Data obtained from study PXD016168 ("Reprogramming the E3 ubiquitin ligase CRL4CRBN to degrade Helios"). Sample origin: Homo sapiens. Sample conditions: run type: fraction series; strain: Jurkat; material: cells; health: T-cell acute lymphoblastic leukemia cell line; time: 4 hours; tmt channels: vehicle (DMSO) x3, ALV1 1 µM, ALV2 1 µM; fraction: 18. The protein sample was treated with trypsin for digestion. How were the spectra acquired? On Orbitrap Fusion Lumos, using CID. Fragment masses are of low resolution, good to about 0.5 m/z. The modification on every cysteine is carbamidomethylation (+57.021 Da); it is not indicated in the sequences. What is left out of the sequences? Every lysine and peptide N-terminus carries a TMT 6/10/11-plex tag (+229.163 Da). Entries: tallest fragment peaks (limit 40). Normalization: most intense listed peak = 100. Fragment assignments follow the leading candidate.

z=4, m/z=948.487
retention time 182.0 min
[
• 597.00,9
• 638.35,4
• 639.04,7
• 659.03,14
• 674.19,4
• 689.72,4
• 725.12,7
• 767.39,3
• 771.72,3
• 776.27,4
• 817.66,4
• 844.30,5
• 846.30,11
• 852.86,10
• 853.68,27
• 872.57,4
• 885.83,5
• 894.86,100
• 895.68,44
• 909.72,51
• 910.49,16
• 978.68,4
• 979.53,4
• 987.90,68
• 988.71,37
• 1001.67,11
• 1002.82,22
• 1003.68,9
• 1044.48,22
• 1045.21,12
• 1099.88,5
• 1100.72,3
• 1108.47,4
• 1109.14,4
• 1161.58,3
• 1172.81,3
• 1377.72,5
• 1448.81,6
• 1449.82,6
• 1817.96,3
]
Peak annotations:
y10^2 674.19
y12^2 817.66
y13^2 846.30
y14^2 894.86
y14^3 597.00
y15^2 987.90
y15^3 659.03
y16^2 1044.48
y17^2 1108.47
b5 771.72
b6 872.57
b7 1001.67
b8 1161.58
b10 1377.72
b11 1448.81
b13^2 852.86
b14 1817.96
b14^2 909.72
b15^2 1002.82
y5-H2O 853.68
y15-H2O^2 978.68
b11+i 1449.82
Likeliest peptide: VIQNSTECTDAQQIWPGTWAPHIGNMHLK, 0.99
Modifications: only the fixed ones
Elemental formula: C162[13C]8H262N44[15N]2O48S2
Intensity explained: 69%
Bond coverage: 13 of 28
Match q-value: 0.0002
Protein match: Ankyrin repeat and KH domain-containing protein 1 (ANKHD1, Q8IWZ3)
Protein's organism: Homo sapiens
Order taken from the database: V1-S5, T9-D10, T18-W19, A20-K29